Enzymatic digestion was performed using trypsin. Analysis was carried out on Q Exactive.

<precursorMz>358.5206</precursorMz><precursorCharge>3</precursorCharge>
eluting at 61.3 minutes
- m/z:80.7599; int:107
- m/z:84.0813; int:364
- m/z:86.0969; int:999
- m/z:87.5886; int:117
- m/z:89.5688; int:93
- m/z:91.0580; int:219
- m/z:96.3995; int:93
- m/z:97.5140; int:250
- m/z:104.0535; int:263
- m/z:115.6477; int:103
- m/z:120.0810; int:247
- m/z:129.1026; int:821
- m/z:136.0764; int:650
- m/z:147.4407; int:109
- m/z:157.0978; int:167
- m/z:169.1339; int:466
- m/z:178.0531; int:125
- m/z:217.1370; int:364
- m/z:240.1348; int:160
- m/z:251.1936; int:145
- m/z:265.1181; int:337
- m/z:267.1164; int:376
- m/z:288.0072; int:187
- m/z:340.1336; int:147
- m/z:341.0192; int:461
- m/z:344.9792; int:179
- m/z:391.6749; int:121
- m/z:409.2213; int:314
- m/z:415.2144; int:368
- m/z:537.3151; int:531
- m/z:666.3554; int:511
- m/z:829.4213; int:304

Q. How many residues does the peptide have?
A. A total of 8 residues.

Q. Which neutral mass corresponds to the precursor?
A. From (m/z − 1.00728) × 3 we get 1072.540 Da.

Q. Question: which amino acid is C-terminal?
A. Arginine, R.

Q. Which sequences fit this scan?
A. LMYEKSFR (almost certain)

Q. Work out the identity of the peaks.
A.
- 84.0813: imm. K-17
- 86.0969: imm. L/I
- 104.0535: imm. M
- 120.0810: imm. F
- 136.0764: imm. Y
- 217.1370: a2
- 409.2213: y3
- 415.2144: y6^2
- 537.3151: y4
- 666.3554: y5
- 829.4213: y6

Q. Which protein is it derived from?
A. Uncharacterized protein (LtaPh_0704600, A0A640K9I7, Leishmania tarentolae), residues 30 to 37; it is shared, with other genes numbering 3.

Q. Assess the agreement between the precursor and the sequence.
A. Compared with the calculated m/z (358.5198), the error amounts to +2.2 ppm.